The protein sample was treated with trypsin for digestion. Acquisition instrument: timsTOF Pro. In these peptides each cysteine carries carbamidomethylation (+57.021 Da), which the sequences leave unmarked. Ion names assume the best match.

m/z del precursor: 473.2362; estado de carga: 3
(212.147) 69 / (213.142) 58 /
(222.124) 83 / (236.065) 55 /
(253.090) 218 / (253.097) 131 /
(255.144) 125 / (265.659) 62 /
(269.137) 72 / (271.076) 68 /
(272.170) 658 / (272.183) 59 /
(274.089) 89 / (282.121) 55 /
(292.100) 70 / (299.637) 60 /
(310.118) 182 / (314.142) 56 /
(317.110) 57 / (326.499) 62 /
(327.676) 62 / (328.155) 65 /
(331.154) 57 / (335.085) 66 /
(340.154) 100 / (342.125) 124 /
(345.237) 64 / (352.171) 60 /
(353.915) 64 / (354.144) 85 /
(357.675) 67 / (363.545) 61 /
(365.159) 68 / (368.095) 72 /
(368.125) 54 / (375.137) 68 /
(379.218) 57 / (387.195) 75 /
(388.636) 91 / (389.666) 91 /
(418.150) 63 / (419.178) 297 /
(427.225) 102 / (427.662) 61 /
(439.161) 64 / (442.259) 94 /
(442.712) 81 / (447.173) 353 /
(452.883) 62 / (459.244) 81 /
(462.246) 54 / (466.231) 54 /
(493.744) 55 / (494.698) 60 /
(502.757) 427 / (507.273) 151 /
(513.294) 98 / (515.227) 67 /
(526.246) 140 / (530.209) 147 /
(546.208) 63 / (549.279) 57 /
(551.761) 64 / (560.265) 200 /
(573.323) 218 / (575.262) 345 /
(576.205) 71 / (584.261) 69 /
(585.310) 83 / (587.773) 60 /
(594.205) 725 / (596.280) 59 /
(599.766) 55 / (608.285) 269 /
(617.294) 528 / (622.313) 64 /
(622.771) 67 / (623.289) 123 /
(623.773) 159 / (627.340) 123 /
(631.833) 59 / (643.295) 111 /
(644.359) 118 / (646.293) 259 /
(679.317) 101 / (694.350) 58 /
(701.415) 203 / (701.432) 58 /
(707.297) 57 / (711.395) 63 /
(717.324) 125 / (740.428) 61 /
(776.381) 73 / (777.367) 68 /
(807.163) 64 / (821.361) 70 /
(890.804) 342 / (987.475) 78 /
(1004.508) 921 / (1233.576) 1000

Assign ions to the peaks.
265.659 = y5++, 644.359 = y6, 379.218 = y7++, 459.244 = y8++, 1004.508 = y9, 502.757 = y9++, 560.265 = y10++, 1233.576 = y11, 617.294 = y11++, 442.259 = y4-NH3, 513.294 = y5-NH3, 627.340 = y6-NH3, 740.428 = y7-NH3, 987.475 = y9-NH3, 493.744 = y9-H2O++, 551.761 = y10-NH3++, 608.285 = y11-H2O++, 317.110 = internal NDS

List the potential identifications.
AINDSCLNAGARR
Estimated confidence: very strong, 99%